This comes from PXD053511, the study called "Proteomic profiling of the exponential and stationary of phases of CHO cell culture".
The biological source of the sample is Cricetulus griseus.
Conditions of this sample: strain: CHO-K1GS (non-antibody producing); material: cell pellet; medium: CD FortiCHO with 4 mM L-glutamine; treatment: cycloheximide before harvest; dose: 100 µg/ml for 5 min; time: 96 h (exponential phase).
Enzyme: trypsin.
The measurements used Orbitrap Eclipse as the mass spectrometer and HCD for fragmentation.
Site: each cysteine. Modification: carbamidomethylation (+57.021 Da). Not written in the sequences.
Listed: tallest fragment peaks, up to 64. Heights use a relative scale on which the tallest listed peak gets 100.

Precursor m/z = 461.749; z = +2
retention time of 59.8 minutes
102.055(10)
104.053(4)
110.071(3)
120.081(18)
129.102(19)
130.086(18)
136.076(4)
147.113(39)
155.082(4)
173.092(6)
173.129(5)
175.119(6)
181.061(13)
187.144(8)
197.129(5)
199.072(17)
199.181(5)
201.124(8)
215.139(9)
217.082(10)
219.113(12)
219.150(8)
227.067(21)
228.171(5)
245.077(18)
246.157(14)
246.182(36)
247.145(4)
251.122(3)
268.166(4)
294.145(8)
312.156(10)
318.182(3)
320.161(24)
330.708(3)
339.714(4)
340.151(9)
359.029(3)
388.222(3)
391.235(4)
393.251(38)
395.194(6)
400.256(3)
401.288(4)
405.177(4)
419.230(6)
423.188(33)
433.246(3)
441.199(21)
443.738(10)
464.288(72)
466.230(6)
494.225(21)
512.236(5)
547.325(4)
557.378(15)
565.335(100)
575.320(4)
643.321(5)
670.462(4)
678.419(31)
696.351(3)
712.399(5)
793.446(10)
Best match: EDLTAFVK - 99%
Mods: none | Calculated monoisotopic mass: 921.4807 Da | Intensity explained: 71% | Cleavages seen: 7 of 7 | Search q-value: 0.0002 | From protein: procollagen-proline 3-dioxygenase (P3h2, A0A8C2MV81) | Protein positions: 362-369 | Organism: Cricetulus griseus | Measured neutral mass: 921.483 Da
Labelled peaks: y1 at 147.113, y2 at 246.182, y3 at 393.251, y4 at 464.288, y5 at 565.335, y6 at 678.419, y6^2+ at 339.714, y7 at 793.446, b2 at 245.077, y1-H2O at 129.102, y1-NH3 at 130.086, y2-H2O at 228.171, y5-H2O at 547.325, y6-H2O^2+ at 330.708, y7-H2O^2+ at 388.222, b2-H2O at 227.067, b3-H2O at 340.151, b4-H2O at 441.199, b5-H2O at 512.236, a1 at 102.055, a2 at 217.082, internal TA-H2O at 155.082, internal TA at 173.092, internal LT-CO at 187.144, internal LT-H2O at 197.129, internal LT at 215.139, internal AF at 219.113, internal FV-CO at 219.150, internal FV at 247.145, internal AFV at 318.182, internal TAF at 320.161, internal TAFV at 419.230, internal LTAF at 433.246, immonium F at 120.081